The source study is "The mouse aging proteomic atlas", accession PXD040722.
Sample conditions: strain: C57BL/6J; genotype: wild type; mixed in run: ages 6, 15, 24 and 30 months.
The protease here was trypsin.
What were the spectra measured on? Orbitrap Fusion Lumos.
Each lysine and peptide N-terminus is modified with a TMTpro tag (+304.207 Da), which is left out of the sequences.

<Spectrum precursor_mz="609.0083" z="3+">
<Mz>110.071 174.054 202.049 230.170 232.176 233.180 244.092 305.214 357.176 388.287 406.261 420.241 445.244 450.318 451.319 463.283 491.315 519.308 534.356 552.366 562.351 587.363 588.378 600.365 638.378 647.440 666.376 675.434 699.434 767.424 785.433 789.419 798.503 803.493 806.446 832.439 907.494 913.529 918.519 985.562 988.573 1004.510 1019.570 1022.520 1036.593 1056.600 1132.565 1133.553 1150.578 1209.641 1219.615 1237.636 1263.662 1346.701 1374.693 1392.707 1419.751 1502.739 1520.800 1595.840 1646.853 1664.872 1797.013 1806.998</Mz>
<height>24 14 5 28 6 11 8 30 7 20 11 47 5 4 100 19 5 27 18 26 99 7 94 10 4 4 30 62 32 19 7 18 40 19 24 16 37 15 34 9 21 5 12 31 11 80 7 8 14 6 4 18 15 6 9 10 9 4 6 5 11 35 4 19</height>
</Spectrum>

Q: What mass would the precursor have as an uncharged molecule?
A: Using (m/z − 1.00728) × 3, the mass is 1824.003 Da.

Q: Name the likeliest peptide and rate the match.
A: TGVIQDTW[Dioxidation]HK [0.90]

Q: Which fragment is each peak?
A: immonium H at 110.071; QD internal at 244.092; cleaved tag at 305.214; IQD internal at 357.176; b1+ at 406.261; y4-H2O++ at 445.244; y1+ at 451.319; b2+ at 463.283; a3+ at 534.356; b3+ at 562.351; y2+ at 588.378; a4+ at 647.440; b4+ at 675.434; y3-NH3+ at 789.419; b5+ at 803.493; y3+ at 806.446; y4+ at 907.494; b6+ at 918.519; y5-H2O+ at 1004.510; b7+ at 1019.570; y5+ at 1022.520; y6-H2O+ at 1132.565; y6-NH3+ at 1133.553; y6+ at 1150.578; a8+ at 1209.641; b8-H2O+ at 1219.615; b8+ at 1237.636; y7+ at 1263.662; a9+ at 1346.701; b9+ at 1374.693; y9+ at 1419.751